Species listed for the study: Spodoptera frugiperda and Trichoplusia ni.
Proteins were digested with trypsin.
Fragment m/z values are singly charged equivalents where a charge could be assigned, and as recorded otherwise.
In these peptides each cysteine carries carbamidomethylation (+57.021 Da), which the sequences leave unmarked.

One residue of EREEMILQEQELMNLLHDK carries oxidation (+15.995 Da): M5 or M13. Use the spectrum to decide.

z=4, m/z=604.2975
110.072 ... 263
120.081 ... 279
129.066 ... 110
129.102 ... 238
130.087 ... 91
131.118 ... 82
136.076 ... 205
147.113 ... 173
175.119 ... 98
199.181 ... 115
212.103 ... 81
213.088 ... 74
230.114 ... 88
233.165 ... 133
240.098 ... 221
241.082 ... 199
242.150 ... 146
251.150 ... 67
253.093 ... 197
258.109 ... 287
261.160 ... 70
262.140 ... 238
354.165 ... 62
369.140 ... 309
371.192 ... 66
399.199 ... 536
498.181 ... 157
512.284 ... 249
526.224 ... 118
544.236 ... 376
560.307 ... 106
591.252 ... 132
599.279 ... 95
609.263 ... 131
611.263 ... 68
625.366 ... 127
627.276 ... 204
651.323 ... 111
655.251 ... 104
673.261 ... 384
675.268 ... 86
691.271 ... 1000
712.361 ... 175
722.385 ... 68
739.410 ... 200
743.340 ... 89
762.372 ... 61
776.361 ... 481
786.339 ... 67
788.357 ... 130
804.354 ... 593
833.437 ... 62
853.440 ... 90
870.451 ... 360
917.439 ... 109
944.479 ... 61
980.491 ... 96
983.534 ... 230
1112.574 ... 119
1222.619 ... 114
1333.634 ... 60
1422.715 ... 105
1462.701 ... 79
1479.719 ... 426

When tested against b(5) at 691.271, b(6) at 804.354 and y(8) at 983.534, the placement at M5 holds and the placement at M13 does not. Modified at M5: EREEM[+15.9949]ILQEQELMNLLHDK.

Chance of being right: 0.99
Peak annotations: y(1) at 147.113, y(2) at 262.140, y(3) at 399.199, y(4) at 512.284, y(5) at 625.366, y(6) at 739.410, y(7) at 870.451, y(8) at 983.534, y(9) at 1112.574, b(4) at 544.236, b(5) at 691.271, b(6) at 804.354, b(7) at 917.439, y(1)-H2O at 129.102, y(1)-NH3 at 130.087, y(6)-NH3 at 722.385, y(10)-H2O at 1222.619, y(12)-H2O at 1479.719, b(4)-H2O at 526.224, b(5)-CH4SO at 627.276, b(5)-H2O at 673.261, b(6)-H2O at 786.339, b(7)-CH4SO at 853.440, a(6) at 776.361, int QE-CO at 230.114, int QE-H2O at 240.098, int LQ at 242.150, int LH at 251.150, int HD at 253.093, int QE at 258.109, int LQE at 371.192, imm. H at 110.072